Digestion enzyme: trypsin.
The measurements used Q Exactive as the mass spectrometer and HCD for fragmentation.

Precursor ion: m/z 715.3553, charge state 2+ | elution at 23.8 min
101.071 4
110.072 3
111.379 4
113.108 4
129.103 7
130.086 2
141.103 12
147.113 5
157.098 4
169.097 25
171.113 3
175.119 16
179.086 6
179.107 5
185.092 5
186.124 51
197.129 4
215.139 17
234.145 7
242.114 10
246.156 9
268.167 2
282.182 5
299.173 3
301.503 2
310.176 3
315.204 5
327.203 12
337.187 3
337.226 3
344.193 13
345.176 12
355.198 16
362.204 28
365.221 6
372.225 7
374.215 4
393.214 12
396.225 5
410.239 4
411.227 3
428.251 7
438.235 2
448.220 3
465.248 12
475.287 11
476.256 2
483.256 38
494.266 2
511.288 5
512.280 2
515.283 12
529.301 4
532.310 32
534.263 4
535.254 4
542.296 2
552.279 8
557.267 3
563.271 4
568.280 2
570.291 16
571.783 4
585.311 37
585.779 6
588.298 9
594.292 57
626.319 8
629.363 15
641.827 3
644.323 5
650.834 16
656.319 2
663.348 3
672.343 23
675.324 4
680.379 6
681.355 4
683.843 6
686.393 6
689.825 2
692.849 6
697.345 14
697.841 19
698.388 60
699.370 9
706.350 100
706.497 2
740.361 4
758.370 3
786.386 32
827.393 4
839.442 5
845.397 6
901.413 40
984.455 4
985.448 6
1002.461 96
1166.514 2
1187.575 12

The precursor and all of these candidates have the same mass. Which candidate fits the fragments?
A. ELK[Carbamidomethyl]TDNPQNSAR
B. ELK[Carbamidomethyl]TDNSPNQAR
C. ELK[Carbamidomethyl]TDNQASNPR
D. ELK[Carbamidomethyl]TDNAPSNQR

The answer is ELK[Carbamidomethyl]TDNSPNQAR, option B. Matches (b and y ions) = 13 for A, 16 for B, 12 for C and 12 for D.

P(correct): 0.90
Peaks accounted for:
immonium Q 101.071
internal SP-CO 157.098
y1 175.119
internal SP 185.092
a2 215.139
y2 246.156
y3 374.215
b3-H2O 410.239
b3-NH3 411.227
b3 428.251
b4-H2O 511.288
internal LK[Carbamidomethyl]TD 515.283
b4 529.301
y5-NH3 568.280
y5 585.311
y10-NH3^2 585.779
y10^2 594.292
b5-H2O 626.319
y11-H2O^2 641.827
b5 644.323
y11^2 650.834
y6 672.343
precursor-H2O^2 706.350
b6-H2O 740.361
b6 758.370
y7 786.386
b7-H2O 827.393
b7 845.397
y8 901.413
y9-H2O 984.455
y9 1002.461
y10 1187.575